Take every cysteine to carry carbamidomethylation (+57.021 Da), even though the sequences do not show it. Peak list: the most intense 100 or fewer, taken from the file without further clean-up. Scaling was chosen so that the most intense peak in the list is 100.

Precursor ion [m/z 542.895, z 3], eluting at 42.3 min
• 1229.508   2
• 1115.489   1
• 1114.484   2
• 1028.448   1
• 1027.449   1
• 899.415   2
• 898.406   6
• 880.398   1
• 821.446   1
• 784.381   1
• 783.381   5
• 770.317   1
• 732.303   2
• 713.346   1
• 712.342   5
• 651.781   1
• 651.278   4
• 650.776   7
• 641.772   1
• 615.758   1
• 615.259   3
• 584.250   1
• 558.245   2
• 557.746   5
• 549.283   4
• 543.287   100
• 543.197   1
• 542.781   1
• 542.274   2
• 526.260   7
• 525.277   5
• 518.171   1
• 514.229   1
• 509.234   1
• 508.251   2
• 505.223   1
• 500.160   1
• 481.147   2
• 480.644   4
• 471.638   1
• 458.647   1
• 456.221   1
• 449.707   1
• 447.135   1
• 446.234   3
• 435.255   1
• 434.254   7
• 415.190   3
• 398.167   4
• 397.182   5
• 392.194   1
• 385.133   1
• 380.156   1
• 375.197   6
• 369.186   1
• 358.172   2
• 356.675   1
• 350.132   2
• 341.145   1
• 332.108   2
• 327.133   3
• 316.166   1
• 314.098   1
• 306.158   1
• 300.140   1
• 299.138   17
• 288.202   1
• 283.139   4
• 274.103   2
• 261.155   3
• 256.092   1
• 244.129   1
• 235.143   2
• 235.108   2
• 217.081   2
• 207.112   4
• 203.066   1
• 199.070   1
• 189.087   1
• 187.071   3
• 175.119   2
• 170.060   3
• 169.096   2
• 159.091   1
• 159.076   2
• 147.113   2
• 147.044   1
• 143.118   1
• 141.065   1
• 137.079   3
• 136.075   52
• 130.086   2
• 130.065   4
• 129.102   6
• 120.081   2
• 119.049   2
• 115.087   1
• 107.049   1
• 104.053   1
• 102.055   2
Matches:
- YYADSEDAYDMRK (prob. 0.99)
Modified residues: none; Monoisotopic mass: 1625.6668 Da; Explained intensity: 50%; Bonds covered: 11 of 12; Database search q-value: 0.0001; Order taken from the database: M11-R12
Ions assigned:
immonium Y	136.08
a2	299.14
y3	434.25
y11^2	650.78
y7	898.41
y1-H2O	129.10
y5	712.34
y9^2	557.75
y6	783.38
y4	549.28
y11^2 M+1	651.28
b3	398.17
internal-YA-CO	207.11
y10^2	615.26
internal-AD	187.07
b2	327.13
immonium Y M+1	137.08
y1	147.11
internal-DSE	332.11
y9	1114.48
y1-NH3	130.09
y9^2 M+1	558.25
y12^2	732.30
y10	1229.51
internal-YA	235.11
internal-SE	217.08
internal-AD-CO	159.08
internal-ADS	274.10
y7 M+1	899.42
immonium E	102.06
internal-YAD	350.13
y6 M+1	784.38
y8	1027.45
a2 M+1	300.14
internal-DS	203.07
internal-ADS-H2O	256.09
y10^2 M+1	615.76
immonium M	104.05
y7^2	449.71
internal-SE-CO	189.09
internal-DSE-H2O	314.10
b3-H2O	380.16
y5 M+1	713.35
internal-DSED	447.14
y8^2	514.23
y11-H2O^2	641.77
y8 M+1	1028.45
y3 M+1	435.26
y8-H2O^2	505.22
y6^2	392.19
internal-SE-H2O	199.07
y7-H2O	880.40
y9 M+1	1115.49
y5^2	356.68
y11^2 M+2	651.78

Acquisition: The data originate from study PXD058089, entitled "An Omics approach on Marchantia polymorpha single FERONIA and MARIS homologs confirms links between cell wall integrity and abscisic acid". Sample from Marchantia polymorpha. Recorded for this sample: run type: fraction series; material: thallus with rhizoids; pooled conditions: Tak-1, Tak-2, Mpfer-1, Mpmri-1; extract: strong cation exchange fractionation; fraction: SCX fraction 7. Digestion enzyme: trypsin. Acquired on Q Exactive Plus with HCD.